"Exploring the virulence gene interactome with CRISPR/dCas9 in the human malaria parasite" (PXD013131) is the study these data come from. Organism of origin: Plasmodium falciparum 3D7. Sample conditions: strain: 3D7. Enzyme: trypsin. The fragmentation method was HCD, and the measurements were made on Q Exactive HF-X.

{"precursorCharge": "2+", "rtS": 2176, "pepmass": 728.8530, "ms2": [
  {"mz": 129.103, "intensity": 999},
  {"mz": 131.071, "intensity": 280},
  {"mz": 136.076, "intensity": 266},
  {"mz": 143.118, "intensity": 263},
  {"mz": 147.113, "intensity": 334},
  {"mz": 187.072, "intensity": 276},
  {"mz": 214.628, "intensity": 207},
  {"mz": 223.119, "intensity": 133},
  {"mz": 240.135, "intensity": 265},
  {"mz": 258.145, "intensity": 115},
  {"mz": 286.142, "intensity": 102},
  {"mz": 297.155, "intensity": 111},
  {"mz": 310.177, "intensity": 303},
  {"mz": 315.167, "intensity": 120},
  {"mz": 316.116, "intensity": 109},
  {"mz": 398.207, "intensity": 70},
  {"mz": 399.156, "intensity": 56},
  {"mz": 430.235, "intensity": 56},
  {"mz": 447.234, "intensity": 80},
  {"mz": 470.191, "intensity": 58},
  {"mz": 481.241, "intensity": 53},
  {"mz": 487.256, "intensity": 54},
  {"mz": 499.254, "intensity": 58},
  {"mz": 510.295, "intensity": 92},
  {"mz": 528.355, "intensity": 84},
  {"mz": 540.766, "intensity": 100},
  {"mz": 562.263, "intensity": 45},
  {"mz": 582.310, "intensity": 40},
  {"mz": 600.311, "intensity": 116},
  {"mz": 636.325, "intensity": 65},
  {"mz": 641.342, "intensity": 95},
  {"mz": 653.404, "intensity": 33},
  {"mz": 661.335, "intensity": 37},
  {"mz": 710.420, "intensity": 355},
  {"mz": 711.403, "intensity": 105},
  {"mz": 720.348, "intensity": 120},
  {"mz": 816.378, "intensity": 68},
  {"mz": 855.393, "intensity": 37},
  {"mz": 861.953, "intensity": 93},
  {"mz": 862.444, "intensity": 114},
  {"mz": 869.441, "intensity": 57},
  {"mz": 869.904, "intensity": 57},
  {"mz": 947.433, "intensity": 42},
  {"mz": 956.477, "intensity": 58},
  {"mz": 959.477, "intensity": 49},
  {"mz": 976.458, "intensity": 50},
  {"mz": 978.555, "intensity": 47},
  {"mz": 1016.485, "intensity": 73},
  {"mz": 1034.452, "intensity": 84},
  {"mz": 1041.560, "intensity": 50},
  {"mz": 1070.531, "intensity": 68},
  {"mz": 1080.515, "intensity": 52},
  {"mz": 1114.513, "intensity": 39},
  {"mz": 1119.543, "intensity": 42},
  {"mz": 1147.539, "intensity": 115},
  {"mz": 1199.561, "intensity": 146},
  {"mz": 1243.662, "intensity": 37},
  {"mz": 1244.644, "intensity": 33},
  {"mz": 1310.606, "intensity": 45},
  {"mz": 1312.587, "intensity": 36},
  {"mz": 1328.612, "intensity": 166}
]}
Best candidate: KEENSEVMSLYK
Match probability: 99%
Formula: C62H101N15O23S | Theoretical neutral mass: 1455.6915 Da | Error: -0.1 ppm | Bond coverage: 10 of 11 | Organism: Plasmodium falciparum
Fragment matches:
129.103	y1-H2O
147.113	y1
310.177	y2
136.076	imm. Y
240.135	b2-H2O
1328.612	y11
1199.561	y10
720.348	precursor-NH3++
258.145	b2
1147.539	b10
641.342	y5
510.295	y4
1034.452	b9
816.378	b7
1070.531	y9
956.477	y8
869.441	y7
1310.606	b11
1119.543	a10
947.433	b8